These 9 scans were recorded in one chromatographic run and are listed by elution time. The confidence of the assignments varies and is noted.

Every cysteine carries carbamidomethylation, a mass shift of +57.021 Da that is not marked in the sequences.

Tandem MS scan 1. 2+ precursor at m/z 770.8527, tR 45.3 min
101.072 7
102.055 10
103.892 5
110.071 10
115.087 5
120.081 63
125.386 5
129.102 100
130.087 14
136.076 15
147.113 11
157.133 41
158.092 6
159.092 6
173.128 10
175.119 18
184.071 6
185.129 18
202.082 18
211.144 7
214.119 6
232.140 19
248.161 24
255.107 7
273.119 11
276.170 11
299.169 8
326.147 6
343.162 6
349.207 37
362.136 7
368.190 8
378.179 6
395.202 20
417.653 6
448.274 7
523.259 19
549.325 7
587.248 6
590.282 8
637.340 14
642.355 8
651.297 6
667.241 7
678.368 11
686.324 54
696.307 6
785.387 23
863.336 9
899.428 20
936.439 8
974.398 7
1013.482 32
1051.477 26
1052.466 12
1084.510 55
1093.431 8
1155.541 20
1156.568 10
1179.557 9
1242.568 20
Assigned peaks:
* 147.113 = y1
* 248.161 = y2
* 349.207 = y3
* 448.274 = y4
* 549.325 = y5
* 678.368 = y6
* 936.439 = y8
* 1051.477 = y9
* 1179.557 = y10
* 590.282 = y10^2
* 362.136 = b3
* 863.336 = b7
* 1093.431 = b9
* 129.102 = y1-H2O
* 130.087 = y1-NH3
* 395.202 = y7-H2O^2
* 587.248 = b5-H2O
* 102.055 = imm E
* 120.081 = imm F
ID: (+27.99)-GEFKDEEETVTTK (prob. 0.80) / another sequence or form (prob. 0.20)

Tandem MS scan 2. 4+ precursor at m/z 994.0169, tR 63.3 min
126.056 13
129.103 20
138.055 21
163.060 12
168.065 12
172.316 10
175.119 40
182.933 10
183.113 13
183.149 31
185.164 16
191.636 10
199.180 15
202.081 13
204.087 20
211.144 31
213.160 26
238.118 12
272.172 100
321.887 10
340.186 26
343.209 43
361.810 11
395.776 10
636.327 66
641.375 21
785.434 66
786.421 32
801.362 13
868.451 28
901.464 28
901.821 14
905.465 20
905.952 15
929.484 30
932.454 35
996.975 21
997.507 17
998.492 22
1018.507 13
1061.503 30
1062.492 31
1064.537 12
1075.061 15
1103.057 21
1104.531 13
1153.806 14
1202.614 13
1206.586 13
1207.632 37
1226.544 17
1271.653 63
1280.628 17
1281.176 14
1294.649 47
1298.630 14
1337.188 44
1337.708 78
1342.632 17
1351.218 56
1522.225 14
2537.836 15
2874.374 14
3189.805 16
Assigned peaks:
* 175.119 = y1
* 272.172 = y2
* 343.209 = y3
* 641.375 = y6
* 785.434 = y8
* 932.454 = y9
* 1061.503 = y10
* 1271.653 = y12
* 636.327 = y12^2
* 202.081 = b2
* 905.465 = b16^2
* 1103.057 = b20^2
* 1294.649 = b24^2
* 1351.218 = b25^2
* 997.507 = y10-CH4SO
* 340.186 = internal-PLE
ID: NSSQEPRPTLSNTIQRPQLGPTANLPLEM(+15.99)GSGQLAPR via the M+1 peak (prob. 0.55) / NSSQEPRPTLSNTIQRPQ(+0.98)LGPTANLPLEM(+15.99)GSGQLAPR (prob. 0.10) / NSSQEPRPTLSNTIQ(+0.98)RPQLGPTANLPLEM(+15.99)GSGQLAPR (prob. 0.10) / NSSQEPRPTLSN(+0.98)TIQRPQLGPTANLPLEM(+15.99)GSGQLAPR (prob. 0.10) / another sequence or form (prob. 0.15)
A deamidated peptide is hard to tell from a heavier isotope of the unmodified one.

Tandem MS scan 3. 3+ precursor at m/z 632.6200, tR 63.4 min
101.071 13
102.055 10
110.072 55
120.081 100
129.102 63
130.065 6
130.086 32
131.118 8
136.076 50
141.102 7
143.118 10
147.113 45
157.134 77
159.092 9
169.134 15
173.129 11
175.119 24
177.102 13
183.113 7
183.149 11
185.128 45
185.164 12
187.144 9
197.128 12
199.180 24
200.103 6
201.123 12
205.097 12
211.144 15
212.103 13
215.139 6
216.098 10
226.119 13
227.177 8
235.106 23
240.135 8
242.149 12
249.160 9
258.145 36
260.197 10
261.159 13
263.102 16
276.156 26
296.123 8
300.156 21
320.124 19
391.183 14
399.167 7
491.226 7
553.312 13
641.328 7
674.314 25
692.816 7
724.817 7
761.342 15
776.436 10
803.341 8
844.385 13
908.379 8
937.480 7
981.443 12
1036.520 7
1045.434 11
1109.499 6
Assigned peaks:
* 147.113 = y1
* 276.156 = y2
* 391.183 = y3
* 674.314 = y5
* 761.342 = y6
* 908.379 = y7
* 1045.434 = y8
* 724.817 = y12^2
* 185.128 = b2
* 300.156 = b3
* 129.102 = y1-H2O
* 130.086 = y1-NH3
* 258.145 = y2-H2O
* 844.385 = y7-CH4SO
* 981.443 = y8-CH4SO
* 1109.499 = y9-CH4SO
* 692.816 = y12-CH4SO^2
* 157.134 = a2
* 177.102 = internal-FG-CO
* 200.103 = internal-AQ
* 205.097 = internal-FG
* 235.106 = internal-DF-CO
* 263.102 = internal-DF
* 320.124 = internal-DFG
* 399.167 = internal-PWD
* 101.071 = imm Q
* 102.055 = imm E
* 110.072 = imm H
* 120.081 = imm F
* 159.092 = imm W
ID: LADFGFAQHM(+15.99)SPWDEK via the M+1 peak (prob. 0.99)

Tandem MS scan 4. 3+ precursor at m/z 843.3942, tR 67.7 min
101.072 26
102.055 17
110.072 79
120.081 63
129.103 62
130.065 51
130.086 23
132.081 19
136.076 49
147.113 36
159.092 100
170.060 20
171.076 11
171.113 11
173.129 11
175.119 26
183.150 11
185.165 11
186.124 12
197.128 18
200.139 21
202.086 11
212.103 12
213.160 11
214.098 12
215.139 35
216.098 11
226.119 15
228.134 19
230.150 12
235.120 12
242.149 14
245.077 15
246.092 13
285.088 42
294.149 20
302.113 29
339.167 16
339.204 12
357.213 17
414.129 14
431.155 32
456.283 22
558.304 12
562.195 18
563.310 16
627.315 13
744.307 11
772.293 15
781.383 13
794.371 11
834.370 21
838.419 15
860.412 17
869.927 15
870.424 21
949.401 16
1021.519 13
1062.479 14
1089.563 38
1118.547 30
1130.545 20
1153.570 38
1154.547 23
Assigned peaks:
* 147.113 = y1
* 294.149 = y2
* 627.315 = y5
* 869.927 = y15^2
* 302.113 = b2
* 431.155 = b3
* 562.195 = b4
* 129.103 = y1-H2O
* 130.086 = y1-NH3
* 230.150 = y2-CH4SO
* 772.293 = b6-NH3
* 102.055 = imm E
* 110.072 = imm H
* 136.076 = imm Y
* 159.092 = imm W
* 870.424 = y15^2 iso1
ID: WDEMNILATYHPADKDYGLM(+15.99)K via the M+1 peak (prob. 0.90)

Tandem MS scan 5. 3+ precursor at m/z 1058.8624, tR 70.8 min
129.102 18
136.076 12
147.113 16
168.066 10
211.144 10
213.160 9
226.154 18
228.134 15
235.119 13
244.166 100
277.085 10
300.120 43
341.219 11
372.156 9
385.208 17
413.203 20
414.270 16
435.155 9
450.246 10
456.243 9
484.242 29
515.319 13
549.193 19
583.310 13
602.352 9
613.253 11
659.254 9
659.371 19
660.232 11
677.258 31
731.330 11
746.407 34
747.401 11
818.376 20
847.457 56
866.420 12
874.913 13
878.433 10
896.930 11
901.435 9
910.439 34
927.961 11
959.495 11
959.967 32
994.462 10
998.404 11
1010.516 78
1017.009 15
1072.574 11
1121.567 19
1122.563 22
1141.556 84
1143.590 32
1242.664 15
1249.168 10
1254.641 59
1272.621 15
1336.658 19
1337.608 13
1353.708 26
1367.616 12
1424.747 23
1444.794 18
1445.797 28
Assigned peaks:
* 147.113 = y1
* 244.166 = y2
* 414.270 = y4
* 515.319 = y5
* 602.352 = y6
* 659.371 = y7
* 746.407 = y8
* 847.457 = y9
* 1010.516 = y10
* 1141.556 = y11
* 1254.641 = y12
* 1353.708 = y13
* 1424.747 = y14
* 435.155 = b4
* 549.193 = b5
* 677.258 = b6
* 998.404 = b9
* 818.376 = b15^2
* 874.913 = b16^2
* 910.439 = b17^2
* 959.967 = b18^2
* 129.102 = y1-H2O
* 226.154 = y2-H2O
* 660.232 = b6-NH3
* 901.435 = b17-H2O^2
* 211.144 = internal-PL
* 213.160 = internal-VI
* 235.119 = internal-PH
* 277.085 = internal-M(+15.99)E
* 300.120 = internal-PSD
* 413.203 = internal-LPSD
* 450.246 = internal-PHSK
* 484.242 = internal-PSDIA
* 583.310 = internal-PSDIAV
* 136.076 = imm Y
ID: ASM(+15.99)ENQPHSKPLPSDIAVIMYTSGSTGLPK via the M+2 peak (prob. 0.99)

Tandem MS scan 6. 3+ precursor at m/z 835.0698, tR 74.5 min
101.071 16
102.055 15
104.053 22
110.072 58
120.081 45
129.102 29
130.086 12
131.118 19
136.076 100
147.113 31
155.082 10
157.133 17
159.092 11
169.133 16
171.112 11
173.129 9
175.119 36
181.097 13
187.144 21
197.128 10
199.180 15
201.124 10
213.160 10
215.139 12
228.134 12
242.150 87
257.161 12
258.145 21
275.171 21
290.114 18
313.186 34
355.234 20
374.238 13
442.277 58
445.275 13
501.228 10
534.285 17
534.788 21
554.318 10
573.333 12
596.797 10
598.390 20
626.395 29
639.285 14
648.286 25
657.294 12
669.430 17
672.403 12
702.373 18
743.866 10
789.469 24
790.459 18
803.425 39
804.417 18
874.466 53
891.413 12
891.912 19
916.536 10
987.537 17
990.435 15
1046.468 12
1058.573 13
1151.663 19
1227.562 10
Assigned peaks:
* 147.113 = y1
* 275.171 = y2
* 374.238 = y3
* 445.275 = y4
* 573.333 = y5
* 702.373 = y6
* 803.425 = y7
* 874.466 = y8
* 987.537 = y9
* 1058.573 = y10
* 657.294 = b11^2
* 129.102 = y1-H2O
* 130.086 = y1-NH3
* 257.161 = y2-H2O
* 258.145 = y2-NH3
* 1046.468 = b9-NH3
* 648.286 = b11-H2O^2
* 891.912 = b16-H2O^2
* 101.071 = a1
* 290.114 = internal-SMA
* 102.055 = imm E
* 104.053 = imm M
* 110.072 = imm H
* 136.076 = imm Y
ID: QYDVHSLYGYSMAIATEQAVQK via the M+1 peak (prob. 0.99)

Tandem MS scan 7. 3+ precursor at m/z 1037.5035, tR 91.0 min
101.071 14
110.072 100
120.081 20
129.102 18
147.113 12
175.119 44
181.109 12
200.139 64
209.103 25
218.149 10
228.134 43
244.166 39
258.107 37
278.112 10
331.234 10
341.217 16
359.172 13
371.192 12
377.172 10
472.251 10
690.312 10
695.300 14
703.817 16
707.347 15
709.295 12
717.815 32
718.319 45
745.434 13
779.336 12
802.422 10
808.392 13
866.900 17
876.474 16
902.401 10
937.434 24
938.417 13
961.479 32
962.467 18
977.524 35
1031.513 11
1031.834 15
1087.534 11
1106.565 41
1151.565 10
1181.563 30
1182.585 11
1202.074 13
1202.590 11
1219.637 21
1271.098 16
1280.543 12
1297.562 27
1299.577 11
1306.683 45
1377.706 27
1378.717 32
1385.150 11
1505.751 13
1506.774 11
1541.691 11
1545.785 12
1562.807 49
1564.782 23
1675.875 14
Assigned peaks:
* 175.119 = y1
* 745.434 = y6
* 876.474 = y7
* 977.524 = y8
* 1106.565 = y9
* 1219.637 = y10
* 1306.683 = y11
* 1377.706 = y12
* 1505.751 = y13
* 1562.807 = y14
* 1675.875 = y15
* 1151.565 = y21^2
* 1202.074 = y22^2
* 1385.150 = y25^2
* 228.134 = b2
* 341.217 = b3
* 707.347 = b6
* 808.392 = b7
* 937.434 = b8
* 1297.562 = b12
* 717.815 = b13^2
* 866.900 = b16^2
* 902.401 = b17^2
* 1545.785 = y14-NH3
* 690.312 = b6-NH3
* 1280.543 = b12-NH3
* 709.295 = b13-NH3^2
* 200.139 = a2
* 1031.513 = p-NH3^3
* 359.172 = internal-MLN
* 101.071 = imm Q
* 110.072 = imm H
* 718.319 = b13^2 iso1
* 1378.717 = y12 iso1
ID: NLLDNHTEGSSEHLGQASIETMMLNLVR via the M+1 peak (prob. 0.99)

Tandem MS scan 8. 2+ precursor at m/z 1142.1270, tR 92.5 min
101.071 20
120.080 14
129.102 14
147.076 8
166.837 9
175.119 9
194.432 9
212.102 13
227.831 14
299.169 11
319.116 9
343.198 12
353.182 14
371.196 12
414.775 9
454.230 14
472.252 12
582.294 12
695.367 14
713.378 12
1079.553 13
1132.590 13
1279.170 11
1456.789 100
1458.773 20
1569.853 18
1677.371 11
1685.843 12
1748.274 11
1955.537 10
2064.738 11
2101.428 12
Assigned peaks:
* 175.119 = y1
* 1132.590 = y10
* 1456.789 = y14
* 1569.853 = y15
* 371.196 = b3
* 713.378 = b6
* 353.182 = b3-H2O
* 454.230 = b4-H2O
* 582.294 = b5-H2O
* 695.367 = b6-H2O
* 343.198 = a3
* 299.169 = internal-VAQ
* 101.071 = imm Q
* 120.080 = imm F
ID: ELQTQILPGAVGFVAQLNVER via the M+1 peak (prob. 0.90)

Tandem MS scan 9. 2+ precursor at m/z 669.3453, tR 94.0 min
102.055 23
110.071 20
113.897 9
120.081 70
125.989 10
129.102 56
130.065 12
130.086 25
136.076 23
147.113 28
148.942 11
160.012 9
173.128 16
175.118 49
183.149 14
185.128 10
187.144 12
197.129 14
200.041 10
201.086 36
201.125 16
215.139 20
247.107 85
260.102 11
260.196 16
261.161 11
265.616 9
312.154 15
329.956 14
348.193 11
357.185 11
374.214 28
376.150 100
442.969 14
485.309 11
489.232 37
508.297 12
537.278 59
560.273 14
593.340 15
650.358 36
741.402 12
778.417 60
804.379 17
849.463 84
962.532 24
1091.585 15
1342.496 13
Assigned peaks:
* 175.118 = y1
* 374.214 = y3
* 537.278 = y4
* 650.358 = y5
* 778.417 = y6
* 849.463 = y7
* 962.532 = y8
* 1091.585 = y9
* 247.107 = b2
* 376.150 = b3
* 489.232 = b4
* 560.273 = b5
* 357.185 = y3-NH3
* 185.128 = internal-LA
* 201.086 = internal-AE
* 348.193 = internal-IYA
* 102.055 = imm E
* 120.081 = imm F
* 136.076 = imm Y
ID: (+27.99)-FAELAQIYAQR (prob. 0.90)

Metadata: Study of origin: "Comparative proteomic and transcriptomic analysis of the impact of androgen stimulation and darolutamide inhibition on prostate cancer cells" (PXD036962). Sample source (organism): Homo sapiens. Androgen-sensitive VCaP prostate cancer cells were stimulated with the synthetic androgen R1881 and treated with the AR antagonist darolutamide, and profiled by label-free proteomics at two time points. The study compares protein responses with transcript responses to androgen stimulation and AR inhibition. Enzymatic digestion was performed using trypsin. For these measurements the instrument was Q Exactive Plus and fragmentation was done by HCD.